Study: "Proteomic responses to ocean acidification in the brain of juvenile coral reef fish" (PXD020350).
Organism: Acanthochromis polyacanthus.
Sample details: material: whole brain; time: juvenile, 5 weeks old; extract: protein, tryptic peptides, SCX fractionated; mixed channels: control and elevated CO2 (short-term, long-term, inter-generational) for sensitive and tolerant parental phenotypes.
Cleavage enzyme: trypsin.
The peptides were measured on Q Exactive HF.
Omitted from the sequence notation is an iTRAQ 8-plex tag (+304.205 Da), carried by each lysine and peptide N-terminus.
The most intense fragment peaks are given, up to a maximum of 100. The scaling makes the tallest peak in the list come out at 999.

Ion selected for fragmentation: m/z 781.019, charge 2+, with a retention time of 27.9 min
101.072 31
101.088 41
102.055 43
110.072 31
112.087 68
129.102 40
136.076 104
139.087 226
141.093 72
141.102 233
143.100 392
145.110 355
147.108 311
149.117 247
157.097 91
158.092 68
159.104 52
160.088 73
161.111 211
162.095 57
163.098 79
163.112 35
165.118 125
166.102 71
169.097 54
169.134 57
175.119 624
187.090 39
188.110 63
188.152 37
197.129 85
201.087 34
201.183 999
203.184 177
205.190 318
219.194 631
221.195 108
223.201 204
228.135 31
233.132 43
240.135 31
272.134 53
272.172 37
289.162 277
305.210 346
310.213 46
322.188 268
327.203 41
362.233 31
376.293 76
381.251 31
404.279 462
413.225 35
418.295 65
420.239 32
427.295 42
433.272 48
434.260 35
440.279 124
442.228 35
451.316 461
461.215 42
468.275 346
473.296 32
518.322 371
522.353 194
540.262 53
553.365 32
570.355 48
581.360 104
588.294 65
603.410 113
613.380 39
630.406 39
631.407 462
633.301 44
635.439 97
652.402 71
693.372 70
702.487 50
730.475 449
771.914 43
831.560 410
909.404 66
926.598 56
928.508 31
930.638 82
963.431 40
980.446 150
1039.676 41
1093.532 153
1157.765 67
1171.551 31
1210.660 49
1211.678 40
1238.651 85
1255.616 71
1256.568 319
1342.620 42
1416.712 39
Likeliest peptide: VNIVPVIAK (80%); else VNIVPVLAK (15%)
The sequence fits with Ile and with Leu.
Fragment matches (top candidate):
m/z 451.316: y1
m/z 522.353: y2
m/z 635.439: y3
m/z 831.560: y5
m/z 930.638: y6
m/z 1157.765: y8
m/z 404.279: b1
m/z 518.322: b2
m/z 631.407: b3
m/z 730.475: b4
m/z 926.598: b6
m/z 1039.676: b7
m/z 603.410: a3
m/z 310.213: int IVP
m/z 327.203: int NIV
m/z 381.251: int PVIA
m/z 305.210: cleaved tag
Probably co-isolated: YLAEFATGNDR, 2+, precursor 780.90. Ions: y1 175.119, b2 581.360, y8 909.404, b5 928.508, y9 980.446, y10 1093.532